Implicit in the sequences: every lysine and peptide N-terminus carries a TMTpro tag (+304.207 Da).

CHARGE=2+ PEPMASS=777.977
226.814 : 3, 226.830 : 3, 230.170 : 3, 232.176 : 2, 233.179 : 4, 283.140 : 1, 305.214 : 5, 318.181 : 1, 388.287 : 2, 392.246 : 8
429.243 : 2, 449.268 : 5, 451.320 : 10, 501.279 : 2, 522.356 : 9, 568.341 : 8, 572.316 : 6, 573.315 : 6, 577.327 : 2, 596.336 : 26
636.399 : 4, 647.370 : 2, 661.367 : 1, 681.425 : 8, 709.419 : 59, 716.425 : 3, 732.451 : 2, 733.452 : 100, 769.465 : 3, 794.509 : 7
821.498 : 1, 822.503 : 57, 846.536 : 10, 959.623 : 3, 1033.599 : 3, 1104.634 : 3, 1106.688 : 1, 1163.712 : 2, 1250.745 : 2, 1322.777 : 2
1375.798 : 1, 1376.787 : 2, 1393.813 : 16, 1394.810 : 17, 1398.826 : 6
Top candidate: SGFLIPNAK (99%)
Molecular formula: C60[13C]14H121N13[15N]4O18
Theoretical neutral mass: 1553.9427 Da
Intensity explained: 80%
Bond coverage: 8 of 8
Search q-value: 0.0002
Neutral mass: 1553.939 Da
Residues whose order the peaks leave open: none
Peak annotations:
* 283.140 = int(PNA)
* 305.214 = intact tag
* 318.181 = int(GFL)
* 392.246 = b1
* 449.268 = b2
* 451.320 = y1
* 522.356 = y2
* 568.341 = a3
* 596.336 = b3
* 636.399 = y3
* 681.425 = a4
* 709.419 = b4
* 716.425 = y4-NH3
* 733.452 = y4
* 769.465 = precursor-NH3++
* 794.509 = a5
* 822.503 = b5
* 846.536 = y5
* 959.623 = y6
* 1033.599 = b7
* 1104.634 = b8
* 1106.688 = y7
* 1163.712 = y8

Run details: The enzyme used for digestion was trypsin. Acquired on Orbitrap Fusion Lumos.